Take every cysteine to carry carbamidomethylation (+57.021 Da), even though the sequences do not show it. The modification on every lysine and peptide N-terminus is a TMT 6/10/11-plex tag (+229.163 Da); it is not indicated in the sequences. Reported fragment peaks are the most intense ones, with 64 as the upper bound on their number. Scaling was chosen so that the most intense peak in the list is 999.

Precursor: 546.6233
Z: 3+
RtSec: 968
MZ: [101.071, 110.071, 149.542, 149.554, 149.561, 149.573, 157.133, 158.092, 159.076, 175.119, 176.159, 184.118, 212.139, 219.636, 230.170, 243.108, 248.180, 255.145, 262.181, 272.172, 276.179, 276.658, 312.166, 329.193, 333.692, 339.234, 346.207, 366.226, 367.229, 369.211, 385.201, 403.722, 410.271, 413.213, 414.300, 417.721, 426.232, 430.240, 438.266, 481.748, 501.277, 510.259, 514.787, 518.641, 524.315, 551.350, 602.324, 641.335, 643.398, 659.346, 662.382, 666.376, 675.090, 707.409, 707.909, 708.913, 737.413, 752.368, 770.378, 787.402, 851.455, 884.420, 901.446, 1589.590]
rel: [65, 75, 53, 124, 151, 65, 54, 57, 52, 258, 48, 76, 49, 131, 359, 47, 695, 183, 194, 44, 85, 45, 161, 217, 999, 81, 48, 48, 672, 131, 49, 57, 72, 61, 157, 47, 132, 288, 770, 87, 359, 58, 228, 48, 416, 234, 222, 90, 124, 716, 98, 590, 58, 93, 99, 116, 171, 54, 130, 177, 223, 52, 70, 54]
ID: HALDANQGTATGPR
Confidence: high
Alternative assignments: none in contention
Modifications: only the fixed ones | Molecular formula: C65[13C]4H113N22[15N]O23 | Calculated mass: 1636.8484 Da | Share of listed intensity explained: 72% | Cleavages seen: 13 of 13 | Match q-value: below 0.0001 | Observed mass: 1636.848 Da | Residues the ladder does not order: none
Fragment matches: {"imm Q": 101.071, "imm H": 110.071, "y1-NH3": 158.092, "int(GT)": 159.076, "y1": 175.119, "b1(2+)": 184.118, "b2(2+)": 219.636, "whole tag": 230.170, "int(NQ)": 243.108, "y2-NH3": 255.145, "y2": 272.172, "b3(2+)": 276.179, "y3-NH3": 312.166, "y3": 329.193, "b4(2+)": 333.692, "a1": 339.234, "b1": 367.229, "b5(2+)": 369.211, "y8-H2O(2+)": 385.201, "a2": 410.271, "y4-NH3": 413.213, "b6-NH3(2+)": 417.721, "b6(2+)": 426.232, "y4": 430.240, "b2": 438.266, "b7-NH3(2+)": 481.748, "y5": 501.277, "b8-NH3(2+)": 510.259, "b3": 551.350, "y6": 602.324, "y7-H2O": 641.335, "y7": 659.346, "b4": 666.376, "b5": 737.413, "y8-NH3": 770.378, "y8": 787.402, "b6": 851.455, "y9-NH3": 884.420, "y9": 901.446}

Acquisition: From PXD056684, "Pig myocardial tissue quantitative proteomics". Sampled organism(s): Sus scrofa domesticus. Recorded for this sample: strain: Large White; material: myocardial tissue. Digestion was done with trypsin. The fragmentation method was HCD, and the measurements were made on Orbitrap Fusion.